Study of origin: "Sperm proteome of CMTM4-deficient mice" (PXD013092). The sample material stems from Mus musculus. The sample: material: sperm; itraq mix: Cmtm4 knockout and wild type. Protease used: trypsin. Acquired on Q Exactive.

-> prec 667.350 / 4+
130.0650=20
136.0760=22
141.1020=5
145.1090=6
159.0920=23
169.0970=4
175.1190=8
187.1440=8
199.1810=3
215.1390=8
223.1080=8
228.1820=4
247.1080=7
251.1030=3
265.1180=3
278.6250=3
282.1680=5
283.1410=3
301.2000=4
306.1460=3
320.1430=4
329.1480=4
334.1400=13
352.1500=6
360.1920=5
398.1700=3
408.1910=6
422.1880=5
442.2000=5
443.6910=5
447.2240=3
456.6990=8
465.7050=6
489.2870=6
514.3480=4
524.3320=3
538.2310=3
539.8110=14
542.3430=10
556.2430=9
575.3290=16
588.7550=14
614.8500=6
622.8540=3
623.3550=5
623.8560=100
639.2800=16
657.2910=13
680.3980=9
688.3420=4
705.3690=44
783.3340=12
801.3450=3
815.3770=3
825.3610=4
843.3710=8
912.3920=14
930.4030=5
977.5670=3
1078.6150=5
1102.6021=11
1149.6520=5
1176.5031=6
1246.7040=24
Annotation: y1+ +R (175.1190), y6+ (705.3690), y7+ +K[+144.1021] (977.5670), y7++ (489.2870), y8+ +T (1078.6150), y8++ (539.8110), y9+ +A (1149.6520), y9++ (575.3290), y10+ +P (1246.7040), y10++ (623.8560), y11++ +I (680.3980), b1+ +[+144.1021]-H (282.1680), b2+ +C[+57.0215] (442.2000), b3+ +N (556.2430), b3++ (278.6250), b4+ +T (657.2910), b4++ (329.1480), b5+ +W (843.3710), b5++ (422.1880), b6+ +S (930.4030), b6++ (465.7050), y6-NH3+ (688.3420), y10-H2O++ (614.8500), b3-H2O+ (538.2310), b4-H2O+ (639.2800), b4-H2O++ (320.1430), b5-H2O+ (825.3610), b6-H2O+ (912.3920), b6-H2O++ (456.6990), b8-H2O+ (1176.5031), b8-H2O++ (588.7550), a5+ (815.3770), PA-CO internal (141.1020), PA internal (169.0970), TL-CO internal (187.1440), TL internal (215.1390), SY-CO internal (223.1080), YT-H2O internal (247.1080), SY internal (251.1030), YT internal (265.1180), PGQ internal (283.1410), SYT-H2O internal (334.1400), SYT internal (352.1500), PATK[+144.1021] internal (542.3430), immonium Y (136.0760), immonium W (159.0920), whole tag (145.1090)
Top hit: [+144.1021]-HC[+57.0215]NTWSYTLIPATK[+144.1021]PGQFTR (99%)
Formula: C115[13C]6H184N32[15N]2O32S; Monoisotopic mass: 2665.3679 Da; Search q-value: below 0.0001; Source protein: Epididymal-specific lipocalin-12 (Lcn12, Q6JVL5); Organism: Mus musculus; Observed mass: 2665.371 Da